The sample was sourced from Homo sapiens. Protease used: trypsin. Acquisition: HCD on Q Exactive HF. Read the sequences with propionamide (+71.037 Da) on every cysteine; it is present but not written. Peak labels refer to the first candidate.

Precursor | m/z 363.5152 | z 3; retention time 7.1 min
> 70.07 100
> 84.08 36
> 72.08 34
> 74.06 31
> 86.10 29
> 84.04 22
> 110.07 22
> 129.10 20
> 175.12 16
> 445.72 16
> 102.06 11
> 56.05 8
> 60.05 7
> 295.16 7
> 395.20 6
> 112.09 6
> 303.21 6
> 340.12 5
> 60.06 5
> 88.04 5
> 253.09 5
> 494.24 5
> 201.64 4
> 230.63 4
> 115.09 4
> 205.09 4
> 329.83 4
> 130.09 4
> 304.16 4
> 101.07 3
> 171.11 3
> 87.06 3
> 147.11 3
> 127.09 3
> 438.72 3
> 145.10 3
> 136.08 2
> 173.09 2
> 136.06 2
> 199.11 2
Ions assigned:
m/z 70.07: imm(P)
m/z 74.06: a1
m/z 84.04: imm(E-H2O)
m/z 102.06: imm(E)
m/z 112.09: imm(R-NH3)
m/z 145.10: int(TA-CO)
m/z 171.11: a2
m/z 173.09: int(TA)
m/z 175.12: y1
m/z 199.11: b2
m/z 230.63: y3^2
m/z 295.16: y4^2
m/z 304.16: y2
m/z 329.83: y8^3
m/z 395.20: y6^2
m/z 445.72: y7^2
m/z 494.24: y8^2
ID: TPTAEERER, 0.99
Modified residues: none
Molecular formula: C43H73N15O18
Calculated mass: 1087.5258 Da
Explained intensity: 53%
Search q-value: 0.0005
Protein: Alpha-ketoglutarate-dependent dioxygenase FTO (FTO, Q9C0B1)
Organism: Homo sapiens
Neutral mass: 1087.524 Da
Order not shown by the fragments: A4-E5